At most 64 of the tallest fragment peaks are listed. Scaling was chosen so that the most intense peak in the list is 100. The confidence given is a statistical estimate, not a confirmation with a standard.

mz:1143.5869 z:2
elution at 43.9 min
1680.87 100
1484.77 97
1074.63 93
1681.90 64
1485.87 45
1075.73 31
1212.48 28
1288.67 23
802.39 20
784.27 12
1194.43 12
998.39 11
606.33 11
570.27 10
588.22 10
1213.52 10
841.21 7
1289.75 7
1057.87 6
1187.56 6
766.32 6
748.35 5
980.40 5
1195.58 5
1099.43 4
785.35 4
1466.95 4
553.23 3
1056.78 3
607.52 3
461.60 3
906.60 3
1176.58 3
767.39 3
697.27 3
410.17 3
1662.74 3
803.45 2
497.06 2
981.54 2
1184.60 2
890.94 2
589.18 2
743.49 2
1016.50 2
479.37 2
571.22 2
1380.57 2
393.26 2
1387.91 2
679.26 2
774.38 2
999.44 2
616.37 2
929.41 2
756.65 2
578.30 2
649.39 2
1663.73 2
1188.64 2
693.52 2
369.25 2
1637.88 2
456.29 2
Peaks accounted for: {"588.22": "b6-H2O", "606.33": "b6", "607.52": "b6 iso1", "748.35": "y8", "784.27": "b8-H2O", "802.39": "b8", "803.45": "b8 iso1", "906.60": "y10", "980.40": "b10-H2O", "981.54": "b10-H2O iso1", "998.39": "b10", "999.44": "b10 iso1", "1074.63": "y12", "1075.73": "y12 iso1", "1099.43": "b11", "1184.60": "a12", "1187.56": "y13", "1188.64": "y13 iso1", "1194.43": "b12-H2O", "1212.48": "b12", "1213.52": "b12 iso1", "1288.67": "y14", "1289.75": "y14 iso1", "1380.57": "b14", "1484.77": "y16", "1485.87": "y16 iso1", "1680.87": "y18", "1681.90": "y18 iso1"}
Rank 1: GN[+0.9840]SC[+57.0215]SVPVPVTIPAGTVTSSGAVK (0.85); else another sequence or form (0.15)
Modified residues: deamidation on N2 and carbamidomethylation on C4
Elemental formula: C97H164N26O35S
Calculated mass: 2285.1573 Da
Precursor error: +0.8 ppm
Intensity explained: 85%
Cleavages seen: 7 of 23
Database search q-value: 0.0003
Residues the ladder does not order: G1-V6, P7-V8, P9-V10, P13-A14, G15-T16, V17-K24

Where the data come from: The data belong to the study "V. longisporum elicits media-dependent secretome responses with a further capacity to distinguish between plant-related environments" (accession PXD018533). The biological material was derived from Verticillium longisporum. Sample conditions: strain: Vl43; material: culture supernatant (exoproteome); medium: simulated xylem medium; time: 4 days in test medium after 4 days pre-culture. Digestion enzyme: trypsin. The instrument in this experiment was LTQ Orbitrap Velos; ions were fragmented by CID. The fragment scans are low resolution (about ±0.5 m/z).